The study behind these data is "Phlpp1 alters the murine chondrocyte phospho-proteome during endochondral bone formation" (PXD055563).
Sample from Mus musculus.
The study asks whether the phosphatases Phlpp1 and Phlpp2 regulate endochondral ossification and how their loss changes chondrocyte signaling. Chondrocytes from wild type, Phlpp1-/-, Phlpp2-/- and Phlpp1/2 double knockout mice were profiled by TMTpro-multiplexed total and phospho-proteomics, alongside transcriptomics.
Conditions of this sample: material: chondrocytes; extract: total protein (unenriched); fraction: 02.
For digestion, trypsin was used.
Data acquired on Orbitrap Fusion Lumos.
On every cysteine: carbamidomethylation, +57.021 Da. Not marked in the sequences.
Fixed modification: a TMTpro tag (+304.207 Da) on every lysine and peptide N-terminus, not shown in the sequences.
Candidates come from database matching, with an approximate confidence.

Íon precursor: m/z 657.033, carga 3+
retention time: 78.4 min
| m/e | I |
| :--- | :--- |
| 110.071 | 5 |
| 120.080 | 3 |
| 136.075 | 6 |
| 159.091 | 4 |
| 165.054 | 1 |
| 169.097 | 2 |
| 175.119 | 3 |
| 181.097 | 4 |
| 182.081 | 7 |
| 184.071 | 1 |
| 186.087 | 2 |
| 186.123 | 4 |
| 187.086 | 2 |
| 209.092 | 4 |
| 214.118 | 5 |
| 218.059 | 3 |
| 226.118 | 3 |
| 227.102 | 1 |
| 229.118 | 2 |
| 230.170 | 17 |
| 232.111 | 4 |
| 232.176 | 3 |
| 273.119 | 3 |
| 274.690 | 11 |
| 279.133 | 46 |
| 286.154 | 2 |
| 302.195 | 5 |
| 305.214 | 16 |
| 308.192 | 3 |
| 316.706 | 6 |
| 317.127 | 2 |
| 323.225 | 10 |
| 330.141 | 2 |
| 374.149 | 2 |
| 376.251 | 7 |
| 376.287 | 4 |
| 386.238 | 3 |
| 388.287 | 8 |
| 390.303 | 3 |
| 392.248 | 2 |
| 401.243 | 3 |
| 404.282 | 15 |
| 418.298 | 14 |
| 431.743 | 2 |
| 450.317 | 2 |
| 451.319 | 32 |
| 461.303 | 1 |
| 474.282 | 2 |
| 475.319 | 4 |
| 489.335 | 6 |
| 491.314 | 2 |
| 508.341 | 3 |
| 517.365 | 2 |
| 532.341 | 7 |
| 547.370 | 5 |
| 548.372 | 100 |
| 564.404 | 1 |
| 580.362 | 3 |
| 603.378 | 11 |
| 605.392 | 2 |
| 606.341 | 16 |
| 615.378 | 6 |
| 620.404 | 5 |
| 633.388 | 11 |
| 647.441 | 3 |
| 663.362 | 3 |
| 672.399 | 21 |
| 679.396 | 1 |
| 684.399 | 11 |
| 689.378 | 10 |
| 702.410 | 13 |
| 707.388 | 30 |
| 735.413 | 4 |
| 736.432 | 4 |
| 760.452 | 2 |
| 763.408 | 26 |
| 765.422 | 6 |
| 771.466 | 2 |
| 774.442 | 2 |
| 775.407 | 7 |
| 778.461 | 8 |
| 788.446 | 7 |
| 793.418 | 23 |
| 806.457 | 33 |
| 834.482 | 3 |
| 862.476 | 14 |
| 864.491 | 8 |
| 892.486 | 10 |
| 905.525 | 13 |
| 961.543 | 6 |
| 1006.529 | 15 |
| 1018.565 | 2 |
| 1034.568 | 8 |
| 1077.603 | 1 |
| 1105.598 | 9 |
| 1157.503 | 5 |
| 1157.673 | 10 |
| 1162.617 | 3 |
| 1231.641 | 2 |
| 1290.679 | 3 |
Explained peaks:
- y1 +K, 451.319
- y2 +P, 548.372
- y2^2, 274.690
- y3 +V, 647.441
- y5 +GC, 864.491
- y7 +NV, 1077.603
- b1 +L, 418.298
- b2 +G, 475.319
- b3 +G, 532.341
- b4 +T, 633.388
- b5 +C, 793.418
- b6 +V, 892.486
- b7 +N, 1006.529
- b8 +V, 1105.598
- b9 +G, 1162.617
- b4-18, 615.378
- b5-18, 775.407
- a1, 390.303
- a4, 605.392
- a5, 765.422
- internal VGC, 317.127
- internal CVN, 374.149
- cleaved tag, 305.214
Candidate: LGGTCVNVGCVPK
Posterior probability: 99%
Molecular formula: C72[13C]14H147N19[15N]4O24S2; Bond coverage: 12 of 12